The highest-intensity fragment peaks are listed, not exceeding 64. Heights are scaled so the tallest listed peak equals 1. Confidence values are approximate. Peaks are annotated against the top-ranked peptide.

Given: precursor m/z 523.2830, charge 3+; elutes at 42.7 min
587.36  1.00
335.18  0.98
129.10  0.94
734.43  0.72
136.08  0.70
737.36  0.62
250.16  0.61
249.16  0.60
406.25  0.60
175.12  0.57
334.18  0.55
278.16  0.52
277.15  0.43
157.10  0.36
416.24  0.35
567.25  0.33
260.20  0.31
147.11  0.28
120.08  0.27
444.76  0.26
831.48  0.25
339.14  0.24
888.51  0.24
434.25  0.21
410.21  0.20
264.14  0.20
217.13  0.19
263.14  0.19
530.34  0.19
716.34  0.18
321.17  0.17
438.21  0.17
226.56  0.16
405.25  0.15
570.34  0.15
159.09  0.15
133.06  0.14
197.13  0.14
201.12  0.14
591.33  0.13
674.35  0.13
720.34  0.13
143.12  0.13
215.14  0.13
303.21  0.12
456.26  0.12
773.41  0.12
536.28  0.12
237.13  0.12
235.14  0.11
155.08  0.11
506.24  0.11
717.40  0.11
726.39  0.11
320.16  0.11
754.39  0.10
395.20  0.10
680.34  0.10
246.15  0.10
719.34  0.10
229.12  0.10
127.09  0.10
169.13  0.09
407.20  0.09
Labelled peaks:
* 175.12 = y1
* 303.21 = y2
* 530.34 = y4
* 587.36 = y5
* 734.43 = y6
* 831.48 = y7
* 416.24 = y7²⁺
* 888.51 = y8
* 444.76 = y8²⁺
* 456.26 = y12³⁺
* 339.14 = b3
* 438.21 = b4
* 567.25 = b5
* 737.36 = b7
* 570.34 = y5-NH3
* 717.40 = y6-NH3
* 719.34 = b7-H2O
* 720.34 = b7-NH3
* 410.21 = a4
* 120.08 = immonium F
Best match: NSHVELGPFGNLKR
Certainty: very strong, 99%
Modifications: none; Calculated monoisotopic mass: 1566.8267 Da; Explained intensity: 36%; Bonds covered: 11 of 13; Species: Fervidobacterium pennivorans; Precursor neutral mass: 1566.827 Da; Order taken from the database: N1-S2, N11-L12

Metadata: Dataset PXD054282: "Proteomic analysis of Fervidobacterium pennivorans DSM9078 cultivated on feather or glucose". Sample: Fervidobacterium pennivorans DSM 9078. Sample conditions: strain: DSM 9078; genome: CP003260. The digest was prepared with trypsin. Analysis was carried out on Orbitrap Exploris 480.